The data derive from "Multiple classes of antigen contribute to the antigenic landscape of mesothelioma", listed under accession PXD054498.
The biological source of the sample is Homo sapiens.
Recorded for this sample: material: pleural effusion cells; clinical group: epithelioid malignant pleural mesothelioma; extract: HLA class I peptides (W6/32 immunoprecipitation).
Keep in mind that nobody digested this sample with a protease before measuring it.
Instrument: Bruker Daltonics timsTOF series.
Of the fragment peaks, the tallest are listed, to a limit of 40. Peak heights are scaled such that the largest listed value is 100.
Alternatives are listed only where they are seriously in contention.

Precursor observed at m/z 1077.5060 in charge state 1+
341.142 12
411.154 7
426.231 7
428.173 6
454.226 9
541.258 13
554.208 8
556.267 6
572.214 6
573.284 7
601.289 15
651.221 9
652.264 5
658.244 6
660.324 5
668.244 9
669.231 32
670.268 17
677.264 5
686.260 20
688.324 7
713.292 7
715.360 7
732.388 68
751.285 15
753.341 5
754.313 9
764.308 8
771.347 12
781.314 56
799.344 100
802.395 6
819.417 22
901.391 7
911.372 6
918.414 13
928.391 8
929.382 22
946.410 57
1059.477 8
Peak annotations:
y6 732.388
y7 819.417
b5 572.214
b6 686.260
b7 799.344
b8 946.410
y6-NH3 715.360
y7-NH3 802.395
b5-H2O 554.208
b6-H2O 668.244
b6-NH3 669.231
b8-H2O 928.391
b8-NH3 929.382
a7 771.347
a8 918.414
int(PEN) 341.142
int(SPEN) 428.173
int(PENL) 454.226
int(PENLF) 601.289
Best match: EESPENLFL
Estimated probability: 99%
Molecular formula: C48H72N10O18
Theoretical neutral mass: 1076.5026 Da
Precursor error: -3.6 ppm
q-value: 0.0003
Source protein: Protein virilizer homolog (VIRMA, Q69YN4)
Residues: 1446-1454
Protein's organism: Homo sapiens
Observed mass: 1076.499 Da